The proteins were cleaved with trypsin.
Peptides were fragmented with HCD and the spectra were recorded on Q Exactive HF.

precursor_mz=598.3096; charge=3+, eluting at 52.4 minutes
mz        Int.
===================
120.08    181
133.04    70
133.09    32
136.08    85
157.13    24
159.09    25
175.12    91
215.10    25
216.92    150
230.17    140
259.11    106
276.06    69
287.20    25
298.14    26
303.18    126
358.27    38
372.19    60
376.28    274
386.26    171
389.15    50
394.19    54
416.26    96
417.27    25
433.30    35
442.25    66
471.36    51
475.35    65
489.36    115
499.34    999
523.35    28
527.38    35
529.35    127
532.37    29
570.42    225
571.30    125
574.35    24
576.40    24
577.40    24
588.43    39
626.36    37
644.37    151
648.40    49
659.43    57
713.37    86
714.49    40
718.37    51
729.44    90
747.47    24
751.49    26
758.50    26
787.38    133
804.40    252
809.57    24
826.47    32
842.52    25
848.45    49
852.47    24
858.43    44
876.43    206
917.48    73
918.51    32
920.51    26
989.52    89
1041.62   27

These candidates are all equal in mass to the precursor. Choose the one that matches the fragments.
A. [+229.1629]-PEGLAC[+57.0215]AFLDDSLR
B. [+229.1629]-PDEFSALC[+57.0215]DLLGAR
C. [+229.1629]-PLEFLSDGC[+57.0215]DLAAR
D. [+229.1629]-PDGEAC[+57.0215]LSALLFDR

B = [+229.1629]-PDEFSALC[+57.0215]DLLGAR. Tally of matched b and y ions: 3 for A, 12 for B, 1 for C and 2 for D.

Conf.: secure, 99%
Marked peaks:
804.40: y7
876.43: b6
120.08: F immonium
644.37: y6
230.17: cleaved tag
787.38: b5-H2O
529.35: y5
303.18: y3
571.30: b3
416.26: y4
175.12: y1
989.52: b7
917.48: y8
133.04: C(cam) immonium
442.25: b2
394.19: y7-NH3++
718.37: b4
389.15: LC[+57.0215]D internal
858.43: b6-H2O
626.36: y6-H2O